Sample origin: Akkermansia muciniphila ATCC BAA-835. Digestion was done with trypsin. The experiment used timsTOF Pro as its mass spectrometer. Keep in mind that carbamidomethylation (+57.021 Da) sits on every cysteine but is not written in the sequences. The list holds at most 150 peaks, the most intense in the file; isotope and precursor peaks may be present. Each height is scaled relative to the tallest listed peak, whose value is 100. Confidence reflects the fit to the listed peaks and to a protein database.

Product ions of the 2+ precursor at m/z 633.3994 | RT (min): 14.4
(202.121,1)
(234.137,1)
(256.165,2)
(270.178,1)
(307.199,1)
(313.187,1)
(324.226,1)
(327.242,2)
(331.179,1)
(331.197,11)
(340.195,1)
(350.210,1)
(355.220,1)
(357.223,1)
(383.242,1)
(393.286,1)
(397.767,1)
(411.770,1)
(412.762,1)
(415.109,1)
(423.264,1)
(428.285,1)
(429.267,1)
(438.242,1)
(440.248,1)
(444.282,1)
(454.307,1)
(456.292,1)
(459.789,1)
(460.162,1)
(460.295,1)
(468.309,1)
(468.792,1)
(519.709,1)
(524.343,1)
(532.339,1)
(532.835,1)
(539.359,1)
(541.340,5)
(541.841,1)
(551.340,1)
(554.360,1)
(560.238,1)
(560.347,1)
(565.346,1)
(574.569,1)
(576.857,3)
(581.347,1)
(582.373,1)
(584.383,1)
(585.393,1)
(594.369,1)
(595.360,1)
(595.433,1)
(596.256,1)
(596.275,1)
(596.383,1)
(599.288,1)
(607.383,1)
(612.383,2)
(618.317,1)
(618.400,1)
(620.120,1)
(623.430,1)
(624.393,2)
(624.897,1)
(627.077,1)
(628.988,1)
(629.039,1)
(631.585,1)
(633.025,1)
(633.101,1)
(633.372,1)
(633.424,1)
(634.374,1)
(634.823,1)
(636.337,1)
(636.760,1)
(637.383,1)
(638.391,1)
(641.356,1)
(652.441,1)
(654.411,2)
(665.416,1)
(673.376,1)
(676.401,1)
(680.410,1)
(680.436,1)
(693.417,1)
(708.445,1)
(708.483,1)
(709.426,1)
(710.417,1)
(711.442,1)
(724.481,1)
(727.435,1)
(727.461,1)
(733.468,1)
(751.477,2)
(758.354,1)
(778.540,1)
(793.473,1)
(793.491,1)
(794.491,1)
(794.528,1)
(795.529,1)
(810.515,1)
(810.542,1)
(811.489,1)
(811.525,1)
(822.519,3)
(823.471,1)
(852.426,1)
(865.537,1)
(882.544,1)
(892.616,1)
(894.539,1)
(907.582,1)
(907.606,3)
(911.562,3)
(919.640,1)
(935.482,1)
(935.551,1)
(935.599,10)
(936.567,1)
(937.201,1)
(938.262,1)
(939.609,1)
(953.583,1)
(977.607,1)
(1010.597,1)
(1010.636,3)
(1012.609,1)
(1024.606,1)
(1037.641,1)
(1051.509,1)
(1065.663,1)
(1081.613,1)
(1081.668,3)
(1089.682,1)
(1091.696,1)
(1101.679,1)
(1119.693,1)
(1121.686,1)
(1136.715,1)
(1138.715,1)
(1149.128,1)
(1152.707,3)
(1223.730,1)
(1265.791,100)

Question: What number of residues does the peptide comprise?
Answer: Its length is 12 residues.

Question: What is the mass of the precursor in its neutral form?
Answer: A neutral mass of 1264.784 Da follows from (m/z − 1.00728) × 2.

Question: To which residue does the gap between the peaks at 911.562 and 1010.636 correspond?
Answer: The difference is 99.074, which corresponds to valine (V), residue mass 99.068.

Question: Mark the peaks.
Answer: y3 (331.197) | y4 (444.282) | y6 (654.411) | y7 (810.515) | y8 (911.562) | y8 2+ (456.292) | y9 (1010.636) | y10 (1081.668) | y10 2+ (541.340) | y11 (1152.707) | y11 2+ (576.857) | b3 (256.165) | b6 (612.383) | b7 (709.426) | b7 2+ (355.220) | b8 (822.519) | b9 (935.599) | b9 2+ (468.309) | b11 (1119.693) | b11 2+ (560.347) | y3-H2O (313.187) | y5-H2O (539.359) | y6-NH3 (637.383) | y7-NH3 (793.491) | y8-NH3 (894.539) | y10-H2O 2+ (532.339) | b6-H2O (594.369) | b6-NH3 (595.360) | b9-NH3 2+ (459.789) | b11-H2O (1101.679) | b11-H2O 2+ (551.340) | a6 (584.383) | a8 (794.528) | a9 (907.606) | a11 (1091.696) | precursor-H2O 2+ (624.393) | precursor (1265.791) | internal PLL (324.226) | internal VTR (357.223) | b9-NH3 2+ 13C (460.295) | y10-H2O 2+ 13C (532.835) | y10 2+ 13C (541.841) | precursor-H2O 2+ 13C (624.897) | y7-NH3 13C (794.491) | a8 13C (795.529)

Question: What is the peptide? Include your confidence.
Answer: LAAVTRPLLPSK (confidence 99%)